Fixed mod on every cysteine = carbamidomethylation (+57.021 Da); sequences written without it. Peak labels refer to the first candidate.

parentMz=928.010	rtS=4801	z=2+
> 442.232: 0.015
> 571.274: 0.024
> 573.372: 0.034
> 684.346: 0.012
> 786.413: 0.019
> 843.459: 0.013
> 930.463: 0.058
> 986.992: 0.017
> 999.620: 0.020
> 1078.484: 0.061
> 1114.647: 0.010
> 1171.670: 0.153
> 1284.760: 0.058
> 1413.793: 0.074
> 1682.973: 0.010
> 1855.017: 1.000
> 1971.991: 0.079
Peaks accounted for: 573.37 y5+; 999.62 y9+; 1114.65 y10+; 1171.67 y11+; 1284.76 y12+; 1413.79 y13+; 1682.97 y16+; 442.23 b5+; 571.27 b6+; 1855.02 precursor+
Sequence: GDLGVEIGDAELIGIQKK
Assignment confidence: 90%
Modified residues: none
Chemical formula: C81H139N21O28
Monoisotopic mass: 1854.0098 Da
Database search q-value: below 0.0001
Measured neutral mass: 1854.005 Da
Order taken from the database: G1-D2, L3-V5, A10-I13, G14-K18

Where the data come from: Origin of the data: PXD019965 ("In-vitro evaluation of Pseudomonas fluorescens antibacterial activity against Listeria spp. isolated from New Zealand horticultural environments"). Sample: Pseudomonas fluorescens. Cultures grown 24 h in BHI broth, pelleted; whole-cell lysates urea-denatured, cysteines alkylated with iodoacetamide, trypsin digested; nanoLC-MS/MS on TripleTOF 6600 with information-dependent acquisition, ProteinPilot search against UniProt P. fluorescens. Conditions of this sample: material: cells; medium: BHI broth; time: 24 h growth; extract: whole-cell lysate, tryptic digest. Peptides were generated by digestion with trypsin. Instrument for these spectra: TripleTOF 6600.